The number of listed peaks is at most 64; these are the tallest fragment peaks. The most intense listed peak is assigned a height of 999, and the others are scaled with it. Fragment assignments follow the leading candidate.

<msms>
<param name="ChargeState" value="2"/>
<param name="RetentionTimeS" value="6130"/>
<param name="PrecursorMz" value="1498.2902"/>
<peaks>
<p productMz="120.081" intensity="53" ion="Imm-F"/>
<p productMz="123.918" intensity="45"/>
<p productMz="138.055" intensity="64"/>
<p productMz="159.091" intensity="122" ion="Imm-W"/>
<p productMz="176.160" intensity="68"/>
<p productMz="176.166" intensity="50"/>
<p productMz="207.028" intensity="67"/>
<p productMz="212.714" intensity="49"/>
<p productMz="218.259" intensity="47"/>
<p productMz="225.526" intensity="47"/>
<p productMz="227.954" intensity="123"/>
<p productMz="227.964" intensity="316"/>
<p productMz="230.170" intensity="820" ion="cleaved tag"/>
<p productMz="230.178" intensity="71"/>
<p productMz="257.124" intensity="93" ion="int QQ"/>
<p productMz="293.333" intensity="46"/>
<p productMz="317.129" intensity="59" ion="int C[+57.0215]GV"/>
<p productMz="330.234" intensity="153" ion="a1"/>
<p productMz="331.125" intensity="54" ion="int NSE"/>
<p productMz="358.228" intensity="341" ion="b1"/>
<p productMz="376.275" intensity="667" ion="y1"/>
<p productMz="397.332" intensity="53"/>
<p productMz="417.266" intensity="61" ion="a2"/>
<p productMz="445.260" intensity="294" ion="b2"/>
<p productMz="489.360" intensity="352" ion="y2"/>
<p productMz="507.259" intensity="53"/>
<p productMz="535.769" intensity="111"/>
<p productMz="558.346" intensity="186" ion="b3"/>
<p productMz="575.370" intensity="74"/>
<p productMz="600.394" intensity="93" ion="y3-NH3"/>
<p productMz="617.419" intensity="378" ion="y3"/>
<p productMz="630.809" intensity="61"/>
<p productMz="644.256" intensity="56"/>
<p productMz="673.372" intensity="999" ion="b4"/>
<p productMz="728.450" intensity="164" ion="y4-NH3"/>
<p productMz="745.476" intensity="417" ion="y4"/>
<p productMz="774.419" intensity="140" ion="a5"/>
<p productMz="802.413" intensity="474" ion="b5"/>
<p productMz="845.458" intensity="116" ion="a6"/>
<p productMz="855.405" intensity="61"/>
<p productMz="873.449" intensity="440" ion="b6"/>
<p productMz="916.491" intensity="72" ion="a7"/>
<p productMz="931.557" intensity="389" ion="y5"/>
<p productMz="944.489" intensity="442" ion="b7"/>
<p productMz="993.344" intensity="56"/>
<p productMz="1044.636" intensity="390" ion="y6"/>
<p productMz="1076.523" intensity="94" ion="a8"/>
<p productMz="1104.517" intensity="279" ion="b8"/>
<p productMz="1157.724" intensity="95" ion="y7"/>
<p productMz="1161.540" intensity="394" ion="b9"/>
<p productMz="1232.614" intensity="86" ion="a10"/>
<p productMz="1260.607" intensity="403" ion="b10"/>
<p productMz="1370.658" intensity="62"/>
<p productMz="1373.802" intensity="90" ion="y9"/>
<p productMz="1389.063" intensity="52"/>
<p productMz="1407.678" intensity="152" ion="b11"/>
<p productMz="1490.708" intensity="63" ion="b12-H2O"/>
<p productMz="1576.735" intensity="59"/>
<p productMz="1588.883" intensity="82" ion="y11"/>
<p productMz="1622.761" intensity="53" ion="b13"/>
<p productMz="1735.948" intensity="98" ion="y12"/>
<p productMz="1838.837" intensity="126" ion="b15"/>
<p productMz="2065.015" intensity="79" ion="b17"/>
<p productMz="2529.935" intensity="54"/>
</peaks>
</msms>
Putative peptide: [+229.1629]-QSLDEAAC[+57.0215]GVFTNSEILWQQIK[+229.1629]
How sure: firm, 99%
Also possible: nothing close
Modified residues: a TMT 6/10/11-plex tag on the N-terminus, carbamidomethylation on C8 and a TMT 6/10/11-plex tag on K22; Calculated monoisotopic mass: 2994.5527 Da; Protein: Cytosol aminopeptidase (S-Lap1, Q9VSM6); Position in protein: 427-448; Organism: Drosophila melanogaster; Measured neutral mass: 2994.566 Da; Order not fixed by the main ion series: T12-N13, S14-E15

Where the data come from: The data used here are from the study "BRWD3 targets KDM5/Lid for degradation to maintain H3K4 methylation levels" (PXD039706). Sample organism: Drosophila melanogaster. The enzyme used for digestion was trypsin. Measured on Orbitrap Fusion (HCD).